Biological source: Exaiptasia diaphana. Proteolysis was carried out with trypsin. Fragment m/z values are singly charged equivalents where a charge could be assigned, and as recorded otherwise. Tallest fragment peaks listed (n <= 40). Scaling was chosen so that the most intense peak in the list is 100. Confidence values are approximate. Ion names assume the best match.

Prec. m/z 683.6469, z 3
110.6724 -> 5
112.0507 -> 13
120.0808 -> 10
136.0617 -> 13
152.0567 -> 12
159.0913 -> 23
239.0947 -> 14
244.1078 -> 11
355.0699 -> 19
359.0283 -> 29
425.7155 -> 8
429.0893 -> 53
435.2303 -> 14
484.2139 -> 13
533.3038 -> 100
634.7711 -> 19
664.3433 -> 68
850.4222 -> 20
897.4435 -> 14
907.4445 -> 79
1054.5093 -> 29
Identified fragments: immonium F 120.0808; immonium W 159.0913; int. GW 244.1078; y(7)^2 425.7155; y(5) 533.3038; y(6) 664.3433; y(7) 850.4222; b(9)-98 897.4435; y(8) 907.4445; y(9) 1054.5093
Peptide matches:
1. DNS[Phospho]KKDAGVFGWMGTLSR 90%
PTMs: phosphorylation on S3
Mass error: +0.1 ppm
Share of listed intensity explained: 64%
Neutral mass: 2047.919 Da
Order not fixed by the main ion series: D1-V9, G14-R18